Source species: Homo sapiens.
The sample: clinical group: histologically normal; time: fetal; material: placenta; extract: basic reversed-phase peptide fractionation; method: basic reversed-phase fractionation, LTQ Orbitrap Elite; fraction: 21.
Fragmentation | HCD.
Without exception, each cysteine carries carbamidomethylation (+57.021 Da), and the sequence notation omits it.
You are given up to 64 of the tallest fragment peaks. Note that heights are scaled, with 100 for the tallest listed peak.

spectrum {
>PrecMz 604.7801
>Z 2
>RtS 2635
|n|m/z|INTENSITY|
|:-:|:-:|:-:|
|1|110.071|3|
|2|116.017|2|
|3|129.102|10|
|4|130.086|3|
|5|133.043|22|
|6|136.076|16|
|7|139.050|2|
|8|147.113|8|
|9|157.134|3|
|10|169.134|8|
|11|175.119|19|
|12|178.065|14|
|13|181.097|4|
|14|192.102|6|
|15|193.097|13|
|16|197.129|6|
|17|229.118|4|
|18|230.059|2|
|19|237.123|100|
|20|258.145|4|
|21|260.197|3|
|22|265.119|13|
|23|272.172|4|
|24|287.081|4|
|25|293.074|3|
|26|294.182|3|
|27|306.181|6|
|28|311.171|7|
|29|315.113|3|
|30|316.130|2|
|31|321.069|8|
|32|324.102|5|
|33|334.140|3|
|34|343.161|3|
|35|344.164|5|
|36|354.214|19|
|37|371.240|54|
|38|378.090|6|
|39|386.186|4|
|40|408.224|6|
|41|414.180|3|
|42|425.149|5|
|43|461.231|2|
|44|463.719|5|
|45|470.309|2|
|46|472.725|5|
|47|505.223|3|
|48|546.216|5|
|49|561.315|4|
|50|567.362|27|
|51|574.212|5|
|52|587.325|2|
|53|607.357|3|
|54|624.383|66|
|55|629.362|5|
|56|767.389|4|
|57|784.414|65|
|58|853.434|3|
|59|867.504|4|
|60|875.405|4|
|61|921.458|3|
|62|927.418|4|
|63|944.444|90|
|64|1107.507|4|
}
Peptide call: TYCCGPVPVR (99%)
Chemical formula: C51H81N15O15S2
Calculated monoisotopic mass: 1207.5478 Da
Precursor mass error: -1.8 ppm
Share of listed intensity explained: 77%
Protein's organism: Homo sapiens
Annotation: Imm-C(cam) = 133.043; Imm-Y = 136.076; int(PV-CO) = 169.134; y_1 = 175.119; int(PV) = 197.129; a_2 = 237.123; b_2 = 265.119; int(CC-CO) = 293.074; int(PVP) = 294.182; int(CGP) = 315.113; int(CC) = 321.069; int(YC) = 324.102; y_3-NH3 = 354.214; y_3 = 371.240; int(CCG) = 378.090; int(CGPV) = 414.180; b_3 = 425.149; y_4 = 470.309; y_8++ = 472.725; y_5 = 567.362; y_6-NH3 = 607.357; y_6 = 624.383; y_7-NH3 = 767.389; y_7 = 784.414; y_8-NH3 = 927.418; y_8 = 944.444; y_9 = 1107.507